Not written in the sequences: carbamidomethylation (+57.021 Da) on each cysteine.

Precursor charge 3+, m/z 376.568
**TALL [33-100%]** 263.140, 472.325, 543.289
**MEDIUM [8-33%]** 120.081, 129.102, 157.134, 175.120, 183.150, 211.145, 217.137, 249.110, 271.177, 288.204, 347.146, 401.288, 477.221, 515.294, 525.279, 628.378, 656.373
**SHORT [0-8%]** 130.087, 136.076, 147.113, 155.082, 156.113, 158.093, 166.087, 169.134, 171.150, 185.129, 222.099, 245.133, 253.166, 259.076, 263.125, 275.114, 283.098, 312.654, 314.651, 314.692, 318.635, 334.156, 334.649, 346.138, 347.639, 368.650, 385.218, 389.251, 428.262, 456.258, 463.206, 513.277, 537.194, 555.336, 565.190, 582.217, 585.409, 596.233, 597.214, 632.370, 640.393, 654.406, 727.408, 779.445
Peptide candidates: {"LRDASIAIIR": "99%"}
Mods: none
Chemical formula: C49H90N16O14
Calculated mass: 1126.6822 Da
Backbone bonds with an ion: 7 of 9
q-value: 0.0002
Source protein: Carbamoyl phosphate synthase arginine-specific large chain, chloroplastic (CHLRE_08g358580v5, A0A2K3DGA4)
Measured neutral mass: 1126.682 Da
Residues the ladder does not order: L1-D3
Fragment assignments:
175.120 y1
288.204 y2
401.288 y3
472.325 y4
585.409 y5
385.218 b3
456.258 b4
543.289 b5
656.373 b6
727.408 b7
158.093 y1-NH3
271.177 y2-NH3
253.166 b2-NH3
525.279 b5-H2O
263.140 b5-H2O^2
428.262 a4
515.294 a5
628.378 a6
157.134 internal IA-CO
185.129 internal IA

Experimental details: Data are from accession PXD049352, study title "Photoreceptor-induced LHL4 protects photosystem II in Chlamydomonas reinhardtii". Species sampled: Chlamydomonas reinhardtii. The protein sample was treated with trypsin for digestion. Mass spectrometer: Orbitrap Exploris 480.